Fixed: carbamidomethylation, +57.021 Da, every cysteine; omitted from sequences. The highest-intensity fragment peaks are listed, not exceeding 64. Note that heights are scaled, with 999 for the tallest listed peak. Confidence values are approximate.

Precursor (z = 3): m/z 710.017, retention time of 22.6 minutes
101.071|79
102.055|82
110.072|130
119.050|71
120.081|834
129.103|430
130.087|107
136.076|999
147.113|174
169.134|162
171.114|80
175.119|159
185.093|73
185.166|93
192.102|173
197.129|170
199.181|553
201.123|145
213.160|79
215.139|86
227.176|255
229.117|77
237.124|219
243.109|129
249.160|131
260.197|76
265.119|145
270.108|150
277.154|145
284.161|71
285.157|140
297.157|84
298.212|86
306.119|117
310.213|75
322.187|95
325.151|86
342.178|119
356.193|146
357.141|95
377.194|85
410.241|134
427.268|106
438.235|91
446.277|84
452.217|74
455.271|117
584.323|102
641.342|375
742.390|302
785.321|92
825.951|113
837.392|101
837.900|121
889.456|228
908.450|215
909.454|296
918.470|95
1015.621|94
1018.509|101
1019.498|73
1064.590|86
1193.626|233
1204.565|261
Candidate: IGNAVPGDSIGEEFTGYVFR [99%]
Mods: none | Elemental formula: C96H142N24O31 | Theoretical neutral mass: 2127.0273 Da | Precursor neutral mass: 2127.029 Da
Peak annotations: 136.076 = Imm-Y, 120.081 = Imm-F, 641.342 = y5, 742.390 = y6, 1204.565 = y10, 889.456 = y7, 175.119 = y1, 270.108 = internal PGD, 356.193 = b4, 285.157 = b3, 243.109 = internal GNA, 837.900 = y15++ M+1, 342.178 = internal GNAV, 584.323 = y4, 837.392 = y15++, 1018.509 = y8, 322.187 = y2, 357.141 = internal PGDS, 438.235 = b5-NH3, 102.055 = Imm-E, 171.114 = b2

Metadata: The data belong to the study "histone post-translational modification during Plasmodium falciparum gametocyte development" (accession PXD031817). Sample from Plasmodium falciparum 3D7. Sample conditions: strain: 3D7; material: gametocytes; extract: acid-extracted histones, in-gel digest. Digest: trypsin. Instrument = Q Exactive Plus.